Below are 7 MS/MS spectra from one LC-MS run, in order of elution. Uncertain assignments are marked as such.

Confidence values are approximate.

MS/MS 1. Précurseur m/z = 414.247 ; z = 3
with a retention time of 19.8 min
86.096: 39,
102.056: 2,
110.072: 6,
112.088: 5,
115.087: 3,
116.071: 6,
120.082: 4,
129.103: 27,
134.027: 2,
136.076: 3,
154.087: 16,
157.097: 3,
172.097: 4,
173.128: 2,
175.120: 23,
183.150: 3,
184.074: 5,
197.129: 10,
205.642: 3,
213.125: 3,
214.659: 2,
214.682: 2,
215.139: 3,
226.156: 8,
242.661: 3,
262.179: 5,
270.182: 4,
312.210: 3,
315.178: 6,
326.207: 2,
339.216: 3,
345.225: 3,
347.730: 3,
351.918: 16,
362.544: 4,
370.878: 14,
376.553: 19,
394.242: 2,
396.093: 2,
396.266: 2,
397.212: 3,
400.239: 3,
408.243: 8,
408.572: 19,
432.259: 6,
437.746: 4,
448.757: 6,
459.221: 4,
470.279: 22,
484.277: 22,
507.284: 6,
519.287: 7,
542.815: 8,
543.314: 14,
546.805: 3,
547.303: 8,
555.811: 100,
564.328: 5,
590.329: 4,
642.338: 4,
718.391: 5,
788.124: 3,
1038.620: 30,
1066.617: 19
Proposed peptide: IPRRQASSAVR
Probability: 99%
Bond coverage: 9 of 10; Source protein: Filaggrin (FLG, P20930); Organism: Homo sapiens
What each peak is:
* 555.811 = y10-17(2+)
* 86.096 = Imm-L/I
* 1038.620 = a10
* 175.120 = y1
* 484.277 = b9(2+)
* 376.553 = y10(3+)
* 1066.617 = b10
* 408.572 = precursor-17(3+)
* 408.243 = precursor-18(3+)
* 519.287 = y5
* 432.259 = y4
* 507.284 = y9-17(2+)
* 448.757 = b8(2+)
* 564.328 = y10(2+)
* 262.179 = b4(2+)
* 718.391 = y7
* 112.088 = Imm-R-17
* 437.746 = y8(2+)
* 590.329 = y6
* 345.225 = y3
* 183.150 = a2
* 326.207 = b5(2+)

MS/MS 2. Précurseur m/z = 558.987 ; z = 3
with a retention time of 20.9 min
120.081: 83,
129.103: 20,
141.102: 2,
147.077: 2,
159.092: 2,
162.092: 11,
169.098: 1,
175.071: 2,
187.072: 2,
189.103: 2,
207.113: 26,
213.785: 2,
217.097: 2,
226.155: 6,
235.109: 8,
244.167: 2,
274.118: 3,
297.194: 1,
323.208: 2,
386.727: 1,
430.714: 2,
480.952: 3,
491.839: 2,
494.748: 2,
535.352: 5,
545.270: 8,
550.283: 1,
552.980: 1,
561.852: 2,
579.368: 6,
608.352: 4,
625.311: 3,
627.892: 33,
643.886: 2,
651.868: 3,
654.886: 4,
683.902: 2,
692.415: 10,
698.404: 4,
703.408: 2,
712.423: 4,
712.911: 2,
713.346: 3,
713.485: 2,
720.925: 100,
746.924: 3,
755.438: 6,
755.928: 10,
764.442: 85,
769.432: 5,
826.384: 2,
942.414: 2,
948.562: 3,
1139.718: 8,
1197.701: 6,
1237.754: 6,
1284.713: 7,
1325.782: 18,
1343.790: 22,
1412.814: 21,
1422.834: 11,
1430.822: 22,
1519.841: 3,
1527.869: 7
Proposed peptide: FSGEGQSLRKKGRKP
Probability: 99%
Bond coverage: 8 of 14; Source protein: Ubiquitin recognition factor in ER-associated degradation protein 1 (UFD1, Q92890); Organism: Homo sapiens
What each peak is:
* 720.925 = y13(2+)
* 764.442 = y14(2+)
* 120.081 = Imm-F
* 627.892 = y11(2+)
* 207.113 = a2
* 1422.834 = y13-18
* 755.928 = y14-17(2+)
* 692.415 = y12(2+)
* 235.109 = b2
* 1527.869 = y14
* 755.438 = y14-18(2+)
* 1237.754 = y11-17
* 226.155 = y2-18
* 535.352 = y9(2+)
* 274.118 = b3-18
* 480.952 = y13(3+)
* 713.485 = y6
* 187.072 = int(GE)
* 491.839 = y8(2+)
* 683.902 = y12-17(2+)
* 244.167 = y2
* 217.097 = b2-18
* 552.980 = precursor-18(3+)

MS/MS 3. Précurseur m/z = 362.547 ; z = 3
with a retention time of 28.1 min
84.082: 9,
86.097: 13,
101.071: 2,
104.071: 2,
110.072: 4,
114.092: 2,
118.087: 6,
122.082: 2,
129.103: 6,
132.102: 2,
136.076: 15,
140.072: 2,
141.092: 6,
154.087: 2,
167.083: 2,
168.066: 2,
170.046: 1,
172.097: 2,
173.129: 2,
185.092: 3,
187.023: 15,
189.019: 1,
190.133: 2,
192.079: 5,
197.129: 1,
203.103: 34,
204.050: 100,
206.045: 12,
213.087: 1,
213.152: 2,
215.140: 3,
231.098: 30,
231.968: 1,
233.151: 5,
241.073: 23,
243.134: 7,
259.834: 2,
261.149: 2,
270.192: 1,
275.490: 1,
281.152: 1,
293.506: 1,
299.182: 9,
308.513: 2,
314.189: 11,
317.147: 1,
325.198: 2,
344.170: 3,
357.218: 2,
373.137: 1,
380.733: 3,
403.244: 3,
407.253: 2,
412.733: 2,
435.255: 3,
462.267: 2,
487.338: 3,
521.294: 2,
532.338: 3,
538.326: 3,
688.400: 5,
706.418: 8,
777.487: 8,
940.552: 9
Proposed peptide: RLHNKGVYV
Probability: 90%
Bond coverage: 7 of 8; Source protein: Diacylglycerol kinase theta (DGKQ, P52824); Organism: Homo sapiens
What each peak is:
* 136.076 = Imm-Y
* 86.097 = Imm-L/I
* 84.082 = Imm-K-17
* 706.418 = b6
* 118.087 = y1
* 688.400 = b6-18
* 110.072 = Imm-H
* 403.244 = b7(2+)
* 521.294 = b4
* 407.253 = b3
* 261.149 = b4(2+)
* 325.198 = b5(2+)
* 270.192 = b2
* 281.152 = y2

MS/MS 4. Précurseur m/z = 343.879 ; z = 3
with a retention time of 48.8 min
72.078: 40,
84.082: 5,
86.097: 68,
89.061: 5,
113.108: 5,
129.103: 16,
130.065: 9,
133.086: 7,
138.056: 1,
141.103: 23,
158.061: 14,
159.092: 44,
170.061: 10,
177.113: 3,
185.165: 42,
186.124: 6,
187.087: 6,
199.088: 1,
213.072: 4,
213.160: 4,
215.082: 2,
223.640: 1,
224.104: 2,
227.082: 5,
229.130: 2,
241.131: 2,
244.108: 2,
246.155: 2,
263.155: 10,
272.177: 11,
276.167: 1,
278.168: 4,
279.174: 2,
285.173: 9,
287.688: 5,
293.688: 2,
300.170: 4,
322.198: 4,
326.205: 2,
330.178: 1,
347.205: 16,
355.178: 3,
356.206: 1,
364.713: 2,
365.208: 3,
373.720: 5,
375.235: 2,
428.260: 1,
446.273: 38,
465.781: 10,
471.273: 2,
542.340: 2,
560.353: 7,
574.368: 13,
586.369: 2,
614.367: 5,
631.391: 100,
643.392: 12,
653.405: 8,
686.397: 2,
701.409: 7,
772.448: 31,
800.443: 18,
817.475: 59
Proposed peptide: VIWGKVTRA
Probability: 99%
Bond coverage: 7 of 8; Source protein: Large ribosomal subunit protein eL33 (RPL35A, P18077); Organism: Homo sapiens
What each peak is:
* 631.391 = y6
* 86.097 = Imm-L/I
* 817.475 = y7
* 159.092 = Imm-W
* 185.165 = a2
* 446.273 = y4
* 800.443 = y7-17
* 347.205 = y3
* 574.368 = y5
* 272.177 = int(IW-28)
* 465.781 = y8(2+)
* 186.124 = int(GK)
* 84.082 = Imm-K-17
* 614.367 = y6-17
* 287.688 = y5(2+)
* 300.170 = int(IW)
* 213.160 = b2
* 244.108 = int(WG)
* 229.130 = y2-17
* 279.174 = y5-17(2+)
* 471.273 = int(WGKV)
* 246.155 = y2
* 428.260 = y4-18
* 330.178 = y3-17
* 223.640 = y4(2+)

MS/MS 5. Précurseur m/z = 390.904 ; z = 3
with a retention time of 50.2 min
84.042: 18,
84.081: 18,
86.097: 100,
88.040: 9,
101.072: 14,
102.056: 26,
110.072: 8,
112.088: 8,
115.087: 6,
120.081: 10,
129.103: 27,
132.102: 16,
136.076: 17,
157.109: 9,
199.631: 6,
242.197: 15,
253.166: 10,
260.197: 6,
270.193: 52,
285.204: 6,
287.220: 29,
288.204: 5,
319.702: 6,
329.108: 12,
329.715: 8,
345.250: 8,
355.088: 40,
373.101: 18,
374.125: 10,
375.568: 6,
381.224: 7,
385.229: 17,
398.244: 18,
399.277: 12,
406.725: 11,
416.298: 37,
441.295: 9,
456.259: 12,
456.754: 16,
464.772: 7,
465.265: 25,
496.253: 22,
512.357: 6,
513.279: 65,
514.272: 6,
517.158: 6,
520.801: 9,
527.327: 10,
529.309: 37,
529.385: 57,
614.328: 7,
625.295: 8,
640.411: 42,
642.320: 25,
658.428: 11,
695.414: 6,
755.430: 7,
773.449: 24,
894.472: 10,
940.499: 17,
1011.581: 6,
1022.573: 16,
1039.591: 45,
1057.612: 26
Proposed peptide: IRQDELRKL
Probability: 50%
Competing matches: IRQEDLRKL (prob. 25%)
What each peak is (top candidate):
* 86.097 = Imm-L/I
* 513.279 = b4
* 529.385 = y4
* 270.193 = b2
* 1039.591 = b8
* 640.411 = y5-18
* 529.309 = y8(2+)
* 416.298 = y3
* 1057.612 = y8
* 102.056 = Imm-E
* 642.320 = b5
* 773.449 = y6
* 496.253 = b4-17
* 84.081 = Imm-K-17
* 398.244 = b3
* 385.229 = precursor-17(3+)
* 132.102 = y1
* 1022.573 = b8-17
* 242.197 = a2
* 101.072 = Imm-Q
* 456.259 = b7(2+)
* 399.277 = y3-17
* 658.428 = y5
* 527.327 = int(ELRK)
* 253.166 = b2-17
* 894.472 = b7-17
* 88.040 = Imm-D
* 520.801 = y8-17(2+)
* 112.088 = Imm-R-17
* 329.715 = y5(2+)
* 625.295 = b5-17
* 381.224 = b3-17
* 614.328 = a5
* 755.430 = y6-18
* 512.357 = y4-17
* 199.631 = b3(2+)
* 285.204 = int(RK)
* 260.197 = y2

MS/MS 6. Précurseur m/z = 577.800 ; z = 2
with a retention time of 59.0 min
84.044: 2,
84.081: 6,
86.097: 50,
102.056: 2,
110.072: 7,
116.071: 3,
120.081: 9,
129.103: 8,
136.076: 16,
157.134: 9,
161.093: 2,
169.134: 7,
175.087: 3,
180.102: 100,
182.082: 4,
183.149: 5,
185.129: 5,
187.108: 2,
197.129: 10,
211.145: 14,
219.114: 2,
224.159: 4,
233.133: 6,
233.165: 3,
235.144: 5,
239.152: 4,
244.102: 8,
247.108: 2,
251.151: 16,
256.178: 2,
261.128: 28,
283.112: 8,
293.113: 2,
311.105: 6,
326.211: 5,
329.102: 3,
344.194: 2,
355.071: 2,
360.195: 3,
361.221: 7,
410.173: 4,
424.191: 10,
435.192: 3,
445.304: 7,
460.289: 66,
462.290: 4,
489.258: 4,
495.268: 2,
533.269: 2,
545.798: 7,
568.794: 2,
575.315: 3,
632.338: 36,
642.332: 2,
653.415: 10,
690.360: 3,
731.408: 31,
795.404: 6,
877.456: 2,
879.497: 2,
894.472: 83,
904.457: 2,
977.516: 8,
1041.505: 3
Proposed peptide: IM[Oxidation]YVGDVRSV
Probability: 99%
Bond coverage: 7 of 9; Source protein: DNA (cytosine-5)-methyltransferase 3A (DNMT3A, Q9Y6K1); Organism: Homo sapiens
What each peak is:
* 894.472 = y8
* 460.289 = y4
* 86.097 = Imm-L/I
* 632.338 = y6
* 731.408 = y7
* 261.128 = b2
* 136.076 = Imm-Y
* 197.129 = b2-64
* 424.191 = b3
* 283.112 = int(M[Oxidation]Y-28)
* 361.221 = y3
* 545.798 = precursor-64(2+)
* 233.133 = a2
* 311.105 = int(M[Oxidation]Y)
* 410.173 = int(M[Oxidation]YV)
* 360.195 = b3-64
* 435.192 = int(YVGD)
* 1041.505 = y9
* 575.315 = y5
* 344.194 = y3-17
* 187.108 = y2-18
* 568.794 = precursor-18(2+)
* 256.178 = int(VR)

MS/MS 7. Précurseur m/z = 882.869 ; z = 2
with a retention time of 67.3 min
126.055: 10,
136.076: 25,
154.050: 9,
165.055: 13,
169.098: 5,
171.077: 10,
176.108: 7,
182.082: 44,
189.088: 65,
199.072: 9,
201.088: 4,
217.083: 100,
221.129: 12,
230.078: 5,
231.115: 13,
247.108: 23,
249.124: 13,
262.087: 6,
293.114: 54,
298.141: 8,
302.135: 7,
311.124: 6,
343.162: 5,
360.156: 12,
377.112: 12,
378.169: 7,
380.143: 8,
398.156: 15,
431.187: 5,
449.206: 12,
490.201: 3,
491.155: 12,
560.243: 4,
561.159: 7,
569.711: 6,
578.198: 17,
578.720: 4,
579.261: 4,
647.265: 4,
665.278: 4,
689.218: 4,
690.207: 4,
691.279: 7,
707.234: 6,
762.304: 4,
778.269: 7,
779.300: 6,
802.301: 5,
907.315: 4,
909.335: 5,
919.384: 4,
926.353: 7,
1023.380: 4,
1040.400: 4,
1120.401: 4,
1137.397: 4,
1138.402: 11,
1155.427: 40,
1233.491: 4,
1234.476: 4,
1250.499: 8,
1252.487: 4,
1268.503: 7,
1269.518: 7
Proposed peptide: FTEAESNM[Oxidation]NDLVSEY
Probability: 99%
Bond coverage: 11 of 14
What each peak is:
* 217.083 = int(ES)
* 189.088 = int(ES-28)
* 293.114 = y2-18
* 182.082 = y1
* 1155.427 = b10
* 136.076 = Imm-Y
* 398.156 = y3
* 249.124 = b2
* 231.115 = b2-18
* 360.156 = b3-18
* 221.129 = a2
* 377.112 = int(M[Oxidation]ND)
* 491.155 = int(NM[Oxidation]ND)
* 449.206 = b4
* 1138.402 = b10-17
* 199.072 = int(ES-18)
* 1250.499 = b11-18
* 380.143 = y3-18
* 378.169 = b3
* 926.353 = b8
* 302.135 = int(TEA)
* 1268.503 = b11
* 262.087 = int(NM[Oxidation])
* 311.124 = y2
* 431.187 = b4-18
* 343.162 = int(NDL)
* 230.078 = int(ND)
* 909.335 = b8-17
* 762.304 = b7-17
* 560.243 = b5-18
* 665.278 = b6
* 1023.380 = b9-17
* 201.088 = int(EA)
* 1040.400 = b9
* 647.265 = b6-18

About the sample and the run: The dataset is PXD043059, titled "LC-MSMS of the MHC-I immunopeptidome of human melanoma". The sample is from Homo sapiens. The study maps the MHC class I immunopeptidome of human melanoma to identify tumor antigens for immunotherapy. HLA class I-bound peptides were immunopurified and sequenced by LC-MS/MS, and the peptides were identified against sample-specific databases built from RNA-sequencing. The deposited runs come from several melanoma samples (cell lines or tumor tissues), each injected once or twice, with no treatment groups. Recorded for this sample: extract: MHC class I immunoprecipitated peptides. No protease digestion was performed before the peptides were measured. Spectra were acquired on orbitrap.